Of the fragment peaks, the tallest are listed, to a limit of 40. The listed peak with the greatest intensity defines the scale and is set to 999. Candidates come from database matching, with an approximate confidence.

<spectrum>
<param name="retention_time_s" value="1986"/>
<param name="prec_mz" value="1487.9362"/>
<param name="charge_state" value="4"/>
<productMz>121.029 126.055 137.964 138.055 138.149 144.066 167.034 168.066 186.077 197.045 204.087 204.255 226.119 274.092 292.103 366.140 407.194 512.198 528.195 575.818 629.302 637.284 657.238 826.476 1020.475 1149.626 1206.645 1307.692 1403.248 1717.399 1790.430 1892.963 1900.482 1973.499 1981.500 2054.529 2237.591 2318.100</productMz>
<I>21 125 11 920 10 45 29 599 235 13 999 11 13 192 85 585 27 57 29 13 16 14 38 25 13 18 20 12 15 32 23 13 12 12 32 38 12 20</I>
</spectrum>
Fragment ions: none
Shortlist: unidentified
Precursor neutral mass: 5947.716 Da

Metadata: The biological material was derived from Homo sapiens. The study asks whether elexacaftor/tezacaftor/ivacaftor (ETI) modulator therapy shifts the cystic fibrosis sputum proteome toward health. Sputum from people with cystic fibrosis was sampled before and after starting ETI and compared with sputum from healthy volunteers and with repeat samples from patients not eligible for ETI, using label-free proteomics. Sputum solubilised with DTT in PBS, centrifuged; RapiGest, iodoacetamide alkylation, trypsin digestion, Evotip C18 desalting; label-free nano-LC-MS/MS on Q Exactive HF, 35 min gradient, data-dependent top-16 HCD, positive mode. The sample: material: sputum. Proteins were subjected to digestion with trypsin. Mass spectrometer: Q Exactive HF.